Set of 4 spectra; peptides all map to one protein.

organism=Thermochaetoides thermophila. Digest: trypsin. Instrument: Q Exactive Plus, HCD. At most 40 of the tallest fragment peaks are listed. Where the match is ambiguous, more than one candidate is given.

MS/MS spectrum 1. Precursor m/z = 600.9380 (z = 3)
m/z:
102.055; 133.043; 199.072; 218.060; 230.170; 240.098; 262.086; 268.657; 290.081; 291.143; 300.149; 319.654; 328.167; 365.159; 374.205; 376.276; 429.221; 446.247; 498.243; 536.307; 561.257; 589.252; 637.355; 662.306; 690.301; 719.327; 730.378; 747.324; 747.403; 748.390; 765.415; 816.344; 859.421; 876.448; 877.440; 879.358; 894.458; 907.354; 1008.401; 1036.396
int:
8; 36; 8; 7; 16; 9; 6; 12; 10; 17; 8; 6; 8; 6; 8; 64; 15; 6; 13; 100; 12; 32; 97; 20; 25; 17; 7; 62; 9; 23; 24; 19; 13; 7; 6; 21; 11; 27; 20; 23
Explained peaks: 536.307 = y2+ | 637.355 = y3+ | 376.276 = y1+ | 747.324 = b8+ | 133.043 = C(cam) immonium | 589.252 = b6+ | 907.354 = b9+ | 690.301 = b7+ | 765.415 = y4+ | 748.390 = y4-NH3+ | 1036.396 = b10+ | 879.358 = a9+ | 1008.401 = a10+ | 662.306 = a7+ | 719.327 = a8+ | 230.170 = intact tag | 429.221 = b5+ | 268.657 = y2++ | 561.257 = a6+ | 894.458 = y5+ | 290.081 = int C(+57.02)E | 747.403 = y4-H2O+ | 374.205 = y4-H2O++ | 102.055 = E immonium | 218.060 = int GC(+57.02) | 876.448 = y5-H2O+ | 365.159 = b8-H2O++ | 262.086 = int C(+57.02)T
Match: RAGSGC(+57.02)TGC(+57.02)EQTC(+57.02)K(+229.16) (99%)

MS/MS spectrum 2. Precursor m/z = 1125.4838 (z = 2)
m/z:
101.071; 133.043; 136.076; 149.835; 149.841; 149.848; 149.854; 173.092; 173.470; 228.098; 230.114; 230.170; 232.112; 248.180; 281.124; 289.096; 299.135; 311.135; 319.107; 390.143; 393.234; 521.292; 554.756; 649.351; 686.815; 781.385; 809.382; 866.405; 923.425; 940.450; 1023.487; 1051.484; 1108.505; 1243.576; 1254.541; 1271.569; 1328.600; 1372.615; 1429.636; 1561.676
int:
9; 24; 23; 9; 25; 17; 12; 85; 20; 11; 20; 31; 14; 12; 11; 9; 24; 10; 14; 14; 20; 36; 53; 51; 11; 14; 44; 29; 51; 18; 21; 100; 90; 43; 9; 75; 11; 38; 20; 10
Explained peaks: 1051.484 = b7+ | 1108.505 = b8+ | 173.092 = y2+ | 1271.569 = b9+ | 923.425 = b6+ | 649.351 = b3+ | 809.382 = b4+ | 1243.576 = a9+ | 1372.615 = b10+ | 521.292 = b2+ | 230.170 = intact tag | 866.405 = b5+ | 133.043 = C(cam) immonium | 136.076 = Y immonium | 1023.487 = a7+ | 393.234 = b1+ | 230.114 = int TQ | 1429.636 = b11+ | 319.107 = int TGC(+57.02) | 390.143 = int C(+57.02)TQ | 781.385 = a4+ | 1254.541 = b9-NH3+ | 101.071 = Q immonium | 289.096 = int QC(+57.02)
Match: (+229.16)-YQQC(+57.02)GGQGYTGC(+57.02)TQC(+57.02)VPG (99%)

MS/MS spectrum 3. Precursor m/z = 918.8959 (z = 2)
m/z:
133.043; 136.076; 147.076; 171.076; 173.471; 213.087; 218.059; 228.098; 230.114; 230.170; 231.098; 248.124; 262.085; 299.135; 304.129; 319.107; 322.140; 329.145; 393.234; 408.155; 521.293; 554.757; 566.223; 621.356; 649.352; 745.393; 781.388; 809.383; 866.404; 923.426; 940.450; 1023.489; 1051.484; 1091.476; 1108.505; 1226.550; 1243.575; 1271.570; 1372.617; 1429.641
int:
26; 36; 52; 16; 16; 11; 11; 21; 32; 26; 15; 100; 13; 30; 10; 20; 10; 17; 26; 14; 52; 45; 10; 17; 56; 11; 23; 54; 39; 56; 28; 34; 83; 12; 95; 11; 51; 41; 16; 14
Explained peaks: 248.124 = y2+ | 1108.505 = b8+ | 1051.484 = b7+ | 649.352 = b3+ | 923.426 = b6+ | 809.383 = b4+ | 521.293 = b2+ | 147.076 = y1+ | 1243.575 = a9+ | 1271.570 = b9+ | 866.404 = b5+ | 136.076 = Y immonium | 1023.489 = a7+ | 230.114 = y2-H2O+ | 393.234 = b1+ | 230.170 = intact tag | 133.043 = C(cam) immonium | 781.388 = a4+ | 319.107 = int TGC(+57.02) | 621.356 = a3+ | 1372.617 = b10+ | 231.098 = y2-NH3+ | 408.155 = y3+ | 1429.641 = b11+ | 262.085 = int C(+57.02)T | 1091.476 = b8-NH3+ | 218.059 = int C(+57.02)G | 304.129 = int GYT-H2O | 322.140 = int GYT | 566.223 = y5+
Match: (+229.16)-YQQC(+57.02)GGQGYTGC(+57.02)TQ (99%)

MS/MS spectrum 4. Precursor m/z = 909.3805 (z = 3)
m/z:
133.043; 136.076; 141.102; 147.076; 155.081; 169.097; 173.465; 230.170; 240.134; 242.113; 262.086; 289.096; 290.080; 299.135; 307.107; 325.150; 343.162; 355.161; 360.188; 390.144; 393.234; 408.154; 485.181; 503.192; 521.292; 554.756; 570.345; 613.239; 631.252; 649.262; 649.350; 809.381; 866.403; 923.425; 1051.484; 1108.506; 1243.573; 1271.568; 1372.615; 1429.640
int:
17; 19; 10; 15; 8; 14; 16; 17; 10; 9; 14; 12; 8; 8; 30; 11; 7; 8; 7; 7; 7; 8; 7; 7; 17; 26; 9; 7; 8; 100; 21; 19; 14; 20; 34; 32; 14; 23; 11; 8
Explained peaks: 649.262 = y6+ | 1051.484 = b7+ | 1108.506 = b8+ | 307.107 = y2+ | 1271.568 = b9+ | 649.350 = b3+ | 923.425 = b6+ | 136.076 = Y immonium | 809.381 = b4+ | 230.170 = intact tag | 521.292 = b2+ | 133.043 = C(cam) immonium | 147.076 = y1+ | 1243.573 = a9+ | 866.403 = b5+ | 262.086 = int C(+57.02)T | 289.096 = y2-H2O+ | 1372.615 = b10+ | 242.113 = int PGS | 155.081 = int PG | 631.252 = y6-H2O+ | 290.080 = y2-NH3+ | 1429.640 = b11+ | 408.154 = y3+ | 393.234 = b1+ | 343.162 = int PGST | 503.192 = int PGSTC(+57.02) | 390.144 = y3-H2O+
Match: (+229.16)-YQQC(+57.02)GGQGYTGC(+57.02)TQC(+57.02)VPGSTC(+57.02)Q (99%)

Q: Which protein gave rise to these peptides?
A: lytic cellulose monooxygenase (C4-dehydrogenating) (CTHT_0022130, G0S408, Chaetomium thermophilum).

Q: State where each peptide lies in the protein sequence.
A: RAGSGCTGCEQTCK (247-260), YQQCGGQGYTGCTQ (290-303), YQQCGGQGYTGCTQCVPG (290-307), YQQCGGQGYTGCTQCVPGSTCQ (290-311).

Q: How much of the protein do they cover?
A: 36 of 322 amino acid residues (11%).